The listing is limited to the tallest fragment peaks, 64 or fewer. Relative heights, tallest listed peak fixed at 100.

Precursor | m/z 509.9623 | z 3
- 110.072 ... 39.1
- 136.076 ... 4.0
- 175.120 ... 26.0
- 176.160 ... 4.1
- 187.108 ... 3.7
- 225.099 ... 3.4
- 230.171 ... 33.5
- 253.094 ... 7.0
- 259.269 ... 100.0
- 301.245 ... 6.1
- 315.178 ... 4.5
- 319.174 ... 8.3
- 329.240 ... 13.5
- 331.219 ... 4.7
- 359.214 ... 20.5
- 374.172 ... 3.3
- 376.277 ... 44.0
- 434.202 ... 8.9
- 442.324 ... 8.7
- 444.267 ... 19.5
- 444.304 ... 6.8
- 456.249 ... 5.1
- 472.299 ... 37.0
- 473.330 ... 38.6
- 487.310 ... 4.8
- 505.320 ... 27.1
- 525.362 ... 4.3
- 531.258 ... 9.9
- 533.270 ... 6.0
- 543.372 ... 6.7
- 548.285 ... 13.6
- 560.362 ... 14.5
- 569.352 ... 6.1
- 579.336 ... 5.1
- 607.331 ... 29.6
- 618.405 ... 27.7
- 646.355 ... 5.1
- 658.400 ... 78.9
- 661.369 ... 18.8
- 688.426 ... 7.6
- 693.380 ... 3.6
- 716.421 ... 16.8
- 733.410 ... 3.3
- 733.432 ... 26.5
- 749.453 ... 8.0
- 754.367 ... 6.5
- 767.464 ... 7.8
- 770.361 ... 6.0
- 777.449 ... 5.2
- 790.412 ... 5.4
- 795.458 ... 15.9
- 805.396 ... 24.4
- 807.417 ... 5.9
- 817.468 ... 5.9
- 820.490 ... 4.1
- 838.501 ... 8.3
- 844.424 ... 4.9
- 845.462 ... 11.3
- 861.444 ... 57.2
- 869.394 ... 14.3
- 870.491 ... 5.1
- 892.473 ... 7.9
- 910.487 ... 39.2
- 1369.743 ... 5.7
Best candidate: [TMT6plex]-VLTN[Deamidated]HDLEK[TMT6plex]
Probability: 99%
Other contenders: n/a
Formula: C62[13C]8H116N14[15N]2O21
Monoisotopic mass: 1526.8710 Da
Precursor mass error: -3.9 ppm
Intensity explained: 40%
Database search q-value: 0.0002
Species: Bacillus subtilis
Order taken from the database: none
Identified fragments: 110.072 (imm. H); 230.171 (intact tag); 301.245 (a1); 329.240 (b1); 376.277 (y1); 442.324 (b2); 487.310 (y2-H2O); 505.320 (y2); 525.362 (b3-H2O); 543.372 (b3); 618.405 (y3); 658.400 (b4); 733.432 (y4); 767.464 (a5); 777.449 (b5-H2O); 795.458 (b5); 870.491 (y5); 892.473 (b6-H2O); 910.487 (b6)

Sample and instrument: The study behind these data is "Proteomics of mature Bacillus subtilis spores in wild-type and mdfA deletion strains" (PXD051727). Organism: Bacillus subtilis PY79. Conditions of this sample: strain: PY79; material: mature spores; extract: high pH reversed-phase peptide fraction; fraction: 3. Proteolytic enzyme: trypsin. The data come from Orbitrap Fusion.